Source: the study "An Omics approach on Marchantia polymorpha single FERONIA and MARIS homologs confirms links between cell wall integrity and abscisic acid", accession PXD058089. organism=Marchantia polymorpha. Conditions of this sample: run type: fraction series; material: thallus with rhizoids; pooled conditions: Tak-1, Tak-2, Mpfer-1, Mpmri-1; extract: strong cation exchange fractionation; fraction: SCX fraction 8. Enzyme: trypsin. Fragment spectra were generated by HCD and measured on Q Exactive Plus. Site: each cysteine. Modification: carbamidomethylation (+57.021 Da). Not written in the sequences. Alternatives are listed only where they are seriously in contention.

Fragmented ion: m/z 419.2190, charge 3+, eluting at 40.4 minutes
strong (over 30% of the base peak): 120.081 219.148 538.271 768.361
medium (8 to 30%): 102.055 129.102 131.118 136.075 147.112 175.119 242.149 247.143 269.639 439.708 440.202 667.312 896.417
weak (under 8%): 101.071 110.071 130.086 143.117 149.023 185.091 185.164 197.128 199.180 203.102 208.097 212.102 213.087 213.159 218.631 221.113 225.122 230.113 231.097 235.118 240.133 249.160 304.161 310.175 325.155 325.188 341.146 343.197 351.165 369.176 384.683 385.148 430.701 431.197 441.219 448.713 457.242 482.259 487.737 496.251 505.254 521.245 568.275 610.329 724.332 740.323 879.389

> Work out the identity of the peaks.
101.071: Imm-Q, 102.055: Imm-E, 110.071: Imm-H, 120.081: Imm-F, 175.119: y1, 185.164: int(VI-CO), 203.102: int(TE-CO), 212.102: int(QT-H2O), 213.087: int(TE-H2O), 213.159: int(VI), 219.148: a2, 221.113: y3^2, 230.113: int(QT), 231.097: int(TE), 235.118: int(PH), 242.149: int(IQ), 247.143: b2, 269.639: y4^2, 304.161: y2, 325.155: y5-H2O^2, 325.188: int(IQT-H2O), 343.197: int(IQT), 384.683: y6^2, 439.708: y7-H2O^2, 440.202: y7-NH3^2, 441.219: y3, 448.713: y7^2, 496.251: y8-H2O^2, 505.254: y8^2, 521.245: y4-NH3, 538.271: y4, 667.312: y5, 768.361: y6, 879.389: y7-NH3, 896.417: y7

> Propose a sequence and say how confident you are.
#1 FVIQTEPHER [firm]

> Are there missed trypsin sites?
Missed sites: 0.